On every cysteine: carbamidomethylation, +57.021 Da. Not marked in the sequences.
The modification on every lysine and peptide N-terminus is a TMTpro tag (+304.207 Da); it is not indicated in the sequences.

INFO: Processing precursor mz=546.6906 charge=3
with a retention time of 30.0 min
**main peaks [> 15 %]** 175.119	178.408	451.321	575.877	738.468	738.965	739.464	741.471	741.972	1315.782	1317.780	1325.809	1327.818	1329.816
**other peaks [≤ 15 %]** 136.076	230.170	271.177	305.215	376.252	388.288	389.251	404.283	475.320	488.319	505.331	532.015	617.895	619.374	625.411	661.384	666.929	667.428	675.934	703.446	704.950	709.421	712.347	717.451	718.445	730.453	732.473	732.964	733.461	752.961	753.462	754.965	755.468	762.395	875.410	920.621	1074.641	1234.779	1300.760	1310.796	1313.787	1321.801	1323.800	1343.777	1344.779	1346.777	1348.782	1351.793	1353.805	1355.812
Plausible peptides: {"VTNVKVTLR": "99%"}
Molecular formula: C61[13C]14H134N16[15N]4O19; Theoretical neutral mass: 1637.0485 Da; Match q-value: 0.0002; Protein match: Heat shock protein 75 kDa, mitochondrial (TRAP1, Q12931); Position in protein: 594-602
What each peak is:
m/z 175.119: y1 +R
m/z 389.251: y3 +TL
m/z 488.319: y4 +V
m/z 920.621: y5 +K
m/z 1234.779: y8 +TNV
m/z 617.895: y8²⁺
m/z 404.283: b1 +V
m/z 505.331: b2 +T
m/z 619.374: b3 +N
m/z 718.445: b4 +V
m/z 575.877: b5²⁺ +K
m/z 625.411: b6²⁺ +V
m/z 675.934: b7²⁺ +T
m/z 732.473: b8²⁺ +L
m/z 271.177: y2-NH3
m/z 666.929: b7-H2O²⁺
m/z 667.428: b7-NH3²⁺
m/z 305.215: intact tag

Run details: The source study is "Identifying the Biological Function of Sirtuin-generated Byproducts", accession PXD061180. organism=Homo sapiens. Recorded for this sample: strain: HCT116; material: cell lysate; extract: soluble fraction after 48-58 °C heat gradient; multiplexed treatments: water control, O-acetyl-ADP-ribose, ADP-ribose, nicotinamide, NAD, AMP (1 mM each). Digested with trypsin. The measurements used Orbitrap Fusion Lumos as the mass spectrometer and HCD for fragmentation.